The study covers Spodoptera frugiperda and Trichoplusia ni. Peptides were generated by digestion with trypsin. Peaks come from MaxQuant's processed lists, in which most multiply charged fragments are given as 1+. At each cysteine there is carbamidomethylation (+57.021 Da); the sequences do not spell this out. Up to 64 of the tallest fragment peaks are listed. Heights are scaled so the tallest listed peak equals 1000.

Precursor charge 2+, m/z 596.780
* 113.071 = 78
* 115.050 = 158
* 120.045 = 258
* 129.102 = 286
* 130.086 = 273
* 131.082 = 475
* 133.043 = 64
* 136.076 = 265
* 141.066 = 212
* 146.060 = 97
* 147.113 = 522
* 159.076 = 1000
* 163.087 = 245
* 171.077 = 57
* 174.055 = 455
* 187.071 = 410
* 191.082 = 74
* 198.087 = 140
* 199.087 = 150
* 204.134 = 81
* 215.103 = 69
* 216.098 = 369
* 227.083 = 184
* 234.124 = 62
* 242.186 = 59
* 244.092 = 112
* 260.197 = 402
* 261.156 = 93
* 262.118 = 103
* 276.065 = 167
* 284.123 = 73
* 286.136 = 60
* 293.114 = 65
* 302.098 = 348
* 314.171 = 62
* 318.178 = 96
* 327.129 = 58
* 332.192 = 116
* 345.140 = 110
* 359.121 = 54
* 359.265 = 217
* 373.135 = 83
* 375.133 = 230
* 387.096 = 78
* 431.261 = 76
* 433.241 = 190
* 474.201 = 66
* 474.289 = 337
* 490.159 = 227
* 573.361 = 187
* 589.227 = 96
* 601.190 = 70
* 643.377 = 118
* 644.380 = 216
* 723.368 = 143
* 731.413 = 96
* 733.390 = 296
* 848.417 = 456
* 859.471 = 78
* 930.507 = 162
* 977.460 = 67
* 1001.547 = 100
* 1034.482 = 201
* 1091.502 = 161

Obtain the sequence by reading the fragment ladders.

A precursor at m/z 596.780 with charge 2+ means a neutral mass of 1191.545 Da.

y ladder, read from the C-terminal end, beginning with water plus a proton (19.018):
y1 147.113: +128.095 = K
y2 260.197: +113.084 = L/I
y3 359.265: +99.068 = V
y4 474.289: +115.024 = D
y5 573.361: +99.072 = V
y6 733.390: +160.029 = C(+57.02)
y7 848.417: +115.027 = D
y8 977.460: +129.043 = E
y9 1034.482: +57.022 = G
y10 1091.502: +57.020 = G
Step from the last y ion to MH+: 101.05 = T

b series, read from the N-terminus, beginning at a proton (1.007):
b2 159.076: +158.069 = perhaps A + S, or G + T (order unknown)
b3 216.098: +57.022 = G
b4 345.140: +129.042 = E

Sequence matched: TGGEDCVDVLK (theoretical mass 1191.544 Da). Note that the steps do not separate L from I.

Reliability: 0.99
Ions assigned: {"y1": 147.113, "y2": 260.197, "y3": 359.265, "y4": 474.289, "y5": 573.361, "y6": 733.390, "y7": 848.417, "y8": 977.460, "y9": 1034.482, "y10": 1091.502, "b2": 159.076, "b3": 216.098, "b4": 345.140, "y1-18": 129.102, "y1-17": 130.086, "y2-18": 242.186, "b2-18": 141.066, "b3-18": 198.087, "b4-18": 327.129, "a2": 131.082, "internal GG": 115.050, "internal GE": 187.071, "internal VD": 215.103, "internal GGE": 244.092, "internal DC": 276.065, "internal GED": 302.098, "internal VDV": 314.171, "internal GGED": 359.121, "internal DCV": 375.133, "internal CVDV": 474.201, "internal DCVD": 490.159, "imm. C(cam)": 133.043}